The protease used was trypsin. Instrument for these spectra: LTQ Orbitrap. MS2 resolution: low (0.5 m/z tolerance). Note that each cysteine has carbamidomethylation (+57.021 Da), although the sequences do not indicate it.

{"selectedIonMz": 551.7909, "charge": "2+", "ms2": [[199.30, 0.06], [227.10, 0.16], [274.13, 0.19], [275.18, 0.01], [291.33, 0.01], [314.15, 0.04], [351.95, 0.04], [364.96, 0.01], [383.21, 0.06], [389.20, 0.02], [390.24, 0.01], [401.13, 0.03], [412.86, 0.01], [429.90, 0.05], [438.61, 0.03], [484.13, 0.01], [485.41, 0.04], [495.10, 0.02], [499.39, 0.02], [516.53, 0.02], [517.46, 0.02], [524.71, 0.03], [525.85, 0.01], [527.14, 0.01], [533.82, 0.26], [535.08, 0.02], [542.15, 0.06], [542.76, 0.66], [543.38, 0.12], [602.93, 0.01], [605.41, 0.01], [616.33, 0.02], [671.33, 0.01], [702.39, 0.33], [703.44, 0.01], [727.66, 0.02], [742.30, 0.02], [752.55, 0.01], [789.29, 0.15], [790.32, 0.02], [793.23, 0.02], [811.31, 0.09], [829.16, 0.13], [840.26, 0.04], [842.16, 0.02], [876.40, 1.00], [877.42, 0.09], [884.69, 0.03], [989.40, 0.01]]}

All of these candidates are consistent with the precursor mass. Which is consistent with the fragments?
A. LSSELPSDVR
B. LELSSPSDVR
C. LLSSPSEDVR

C fits best. How many b and y ions does each candidate match? 5 for A, 5 for B and 14 for C.

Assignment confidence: 99%
Peak identities: b2 = 227.10 | y2 = 274.13 | b3 = 314.15 | b4-H2O = 383.21 | y3 = 389.20 | b4 = 401.13 | y8²⁺ = 438.61 | parent-H2O²⁺ = 542.76 | y6 = 702.39 | y6 M+1 = 703.44 | y7 = 789.29 | y7 M+1 = 790.32 | b8-H2O = 811.31 | b8 = 829.16 | y8 = 876.40 | y8 M+1 = 877.42